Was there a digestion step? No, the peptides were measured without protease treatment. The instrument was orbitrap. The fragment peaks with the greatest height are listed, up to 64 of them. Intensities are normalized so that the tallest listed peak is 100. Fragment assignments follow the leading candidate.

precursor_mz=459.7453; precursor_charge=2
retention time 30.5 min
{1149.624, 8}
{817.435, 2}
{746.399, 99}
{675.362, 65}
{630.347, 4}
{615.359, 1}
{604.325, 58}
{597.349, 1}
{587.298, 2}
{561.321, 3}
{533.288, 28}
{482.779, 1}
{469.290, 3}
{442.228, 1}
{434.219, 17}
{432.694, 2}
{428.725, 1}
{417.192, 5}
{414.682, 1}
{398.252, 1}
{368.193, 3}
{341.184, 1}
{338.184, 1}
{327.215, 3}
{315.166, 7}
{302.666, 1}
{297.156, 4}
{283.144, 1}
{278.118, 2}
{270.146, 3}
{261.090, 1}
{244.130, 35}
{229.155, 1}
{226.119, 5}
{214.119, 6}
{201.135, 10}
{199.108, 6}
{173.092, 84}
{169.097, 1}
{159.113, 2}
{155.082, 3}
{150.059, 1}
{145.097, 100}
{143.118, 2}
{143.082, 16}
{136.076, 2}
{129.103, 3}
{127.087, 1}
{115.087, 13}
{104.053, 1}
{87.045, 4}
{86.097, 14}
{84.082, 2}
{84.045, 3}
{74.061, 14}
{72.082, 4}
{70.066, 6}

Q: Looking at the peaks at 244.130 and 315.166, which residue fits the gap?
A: The interval measures 71.036 and matches alanine (A), residue mass 71.037.

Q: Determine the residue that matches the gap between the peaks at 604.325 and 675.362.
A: Between the peaks lies a gap of 71.037, matching alanine (A), for which the residue mass is 71.037.

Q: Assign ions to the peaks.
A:
72.082	V immonium
74.061	a1
84.045	Q-NH3 immonium
104.053	M immonium
115.087	internal AA-CO
143.082	internal AA
145.097	a2
150.059	y1
155.082	b2-H2O
173.092	b2
214.119	internal AAA
226.119	b3-H2O
244.130	b3
261.090	y2-NH3
278.118	y2
297.156	b4-H2O
302.666	y5^2+
315.166	b4
327.215	internal AVR
338.184	y6^2+
368.193	b5-H2O
398.252	internal AAVR
417.192	y3-NH3
434.219	y3
533.288	y4
587.298	y5-NH3
604.325	y5
675.362	y6
746.399	y7
817.435	y8

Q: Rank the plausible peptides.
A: TAAAAVRQM
Estimated probability: 0.99

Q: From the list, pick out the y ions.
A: y1, y2, y3, y4, y5, y6, y7 and y8.